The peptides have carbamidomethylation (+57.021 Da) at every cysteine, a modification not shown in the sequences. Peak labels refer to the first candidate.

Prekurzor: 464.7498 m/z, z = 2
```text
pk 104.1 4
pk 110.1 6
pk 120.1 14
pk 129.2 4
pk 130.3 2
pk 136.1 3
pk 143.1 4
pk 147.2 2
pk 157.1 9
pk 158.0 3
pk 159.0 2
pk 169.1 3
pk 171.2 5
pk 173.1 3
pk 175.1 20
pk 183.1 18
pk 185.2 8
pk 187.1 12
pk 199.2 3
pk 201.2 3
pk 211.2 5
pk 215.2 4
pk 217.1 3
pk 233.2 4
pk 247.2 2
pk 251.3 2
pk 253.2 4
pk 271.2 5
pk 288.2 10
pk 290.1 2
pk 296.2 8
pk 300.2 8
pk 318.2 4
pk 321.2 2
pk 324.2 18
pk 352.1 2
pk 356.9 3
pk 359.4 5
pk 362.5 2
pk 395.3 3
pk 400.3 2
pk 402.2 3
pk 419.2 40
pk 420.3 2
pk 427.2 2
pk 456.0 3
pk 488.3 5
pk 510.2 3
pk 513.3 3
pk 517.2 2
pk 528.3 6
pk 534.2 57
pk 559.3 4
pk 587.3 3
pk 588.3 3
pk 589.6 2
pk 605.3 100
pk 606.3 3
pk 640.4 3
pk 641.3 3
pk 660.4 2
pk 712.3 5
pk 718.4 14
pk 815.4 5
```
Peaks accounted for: 175.1: y1 +R; 288.2: y2 +L; 419.2: y3 +M; 534.2: y4 +D; 605.3: y5 +A; 718.4: y6 +I; 211.2: b2 +(pyro)-QV; 324.2: b3 +I; 395.3: b4 +A; 510.2: b5 +D; 641.3: b6 +M; 157.1: y1-H2O; 271.2: y2-NH3; 402.2: y3-NH3; 517.2: y4-NH3; 587.3: y5-H2O; 183.1: a2; 296.2: a3; 104.1: immonium M; 420.3: y3 iso1; 606.3: y5 iso1
Call: (pyro)-QVIADMLR (confidence 0.99)
Precursor mass error: +0.3 ppm; Bonds covered: 6 of 7; Order not fixed by the main ion series: Q1-V2

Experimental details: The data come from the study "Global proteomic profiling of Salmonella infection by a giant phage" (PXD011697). Sample species: Salmonella phage SPN3US. Recorded for this sample: material: cells; medium: M9CA medium with glucose. For digestion, trypsin was used. Analysis was carried out on Orbitrap Fusion Lumos. Fragment tolerance: 0.5 m/z.